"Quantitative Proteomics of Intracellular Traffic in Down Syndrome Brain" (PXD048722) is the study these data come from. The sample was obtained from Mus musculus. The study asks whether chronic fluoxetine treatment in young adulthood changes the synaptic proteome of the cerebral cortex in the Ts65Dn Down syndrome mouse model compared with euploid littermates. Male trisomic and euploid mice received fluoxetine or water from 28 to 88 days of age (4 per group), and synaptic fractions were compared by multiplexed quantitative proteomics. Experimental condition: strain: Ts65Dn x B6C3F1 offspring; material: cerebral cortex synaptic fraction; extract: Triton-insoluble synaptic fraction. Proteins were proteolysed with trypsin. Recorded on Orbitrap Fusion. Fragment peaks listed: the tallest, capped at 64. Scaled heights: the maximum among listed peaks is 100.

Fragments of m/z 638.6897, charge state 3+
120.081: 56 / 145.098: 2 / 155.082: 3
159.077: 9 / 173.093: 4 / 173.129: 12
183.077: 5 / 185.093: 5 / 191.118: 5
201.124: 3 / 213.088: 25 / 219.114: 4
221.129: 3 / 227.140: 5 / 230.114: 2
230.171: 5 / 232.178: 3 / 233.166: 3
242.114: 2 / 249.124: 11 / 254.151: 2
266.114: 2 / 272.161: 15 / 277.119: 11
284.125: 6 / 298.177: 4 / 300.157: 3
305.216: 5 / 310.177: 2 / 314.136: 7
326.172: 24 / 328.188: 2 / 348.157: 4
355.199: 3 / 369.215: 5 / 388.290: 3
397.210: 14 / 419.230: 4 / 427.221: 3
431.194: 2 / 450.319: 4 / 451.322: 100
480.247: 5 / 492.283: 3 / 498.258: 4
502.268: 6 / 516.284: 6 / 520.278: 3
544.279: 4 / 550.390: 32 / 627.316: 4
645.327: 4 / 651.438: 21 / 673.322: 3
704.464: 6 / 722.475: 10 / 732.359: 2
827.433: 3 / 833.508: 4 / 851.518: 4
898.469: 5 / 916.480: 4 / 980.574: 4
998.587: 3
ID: TGLFTPDLAFEATVK[TMTpro]
Confidence: 0.99
Other possibilities: none close
PTMs: a TMTpro tag on K15
Calculated monoisotopic mass: 1913.0471 Da
Error: +0.1 ppm
Share of listed intensity explained: 85%
Measured neutral mass: 1913.047 Da
Marked peaks:
| m/z | ion |
|---|---|
| 451.322 | y1 |
| 120.081 | imm F |
| 550.390 | y2 |
| 213.088 | internal PD |
| 326.172 | internal PDL |
| 651.438 | y3 |
| 272.161 | b3 |
| 397.210 | internal PDLA |
| 173.129 | internal TV-CO |
| 249.124 | internal FT |
| 277.119 | internal FE |
| 722.475 | y4 |
| 159.077 | b2 |
| 314.136 | internal TPD |
| 502.268 | b5-H2O |
| 704.464 | y4-H2O |
| 898.469 | b9-H2O |
| 305.216 | intact tag |
| 185.093 | internal PD-CO |
| 191.118 | internal AF-CO |
| 544.279 | internal PDLAF |
| 348.157 | internal AFE |
| 851.518 | y5 |
| 833.508 | y5-H2O |
| 916.480 | b9 |
| 219.114 | internal AF |
| 173.093 | internal AT |
| 980.574 | y6-H2O |
| 419.230 | b4 |
| 520.278 | b5 |
| 221.129 | internal FT-CO |
| 201.124 | internal TV |
| 673.322 | internal PDLAFE |
| 155.082 | internal AT-H2O |
| 427.221 | internal TPDL |
| 492.283 | a5 |
| 300.157 | internal DLA |
| 827.433 | b8-H2O |
| 998.587 | y6 |
| 145.098 | internal AT-CO |
| 254.151 | b3-H2O |
| 732.359 | b7 |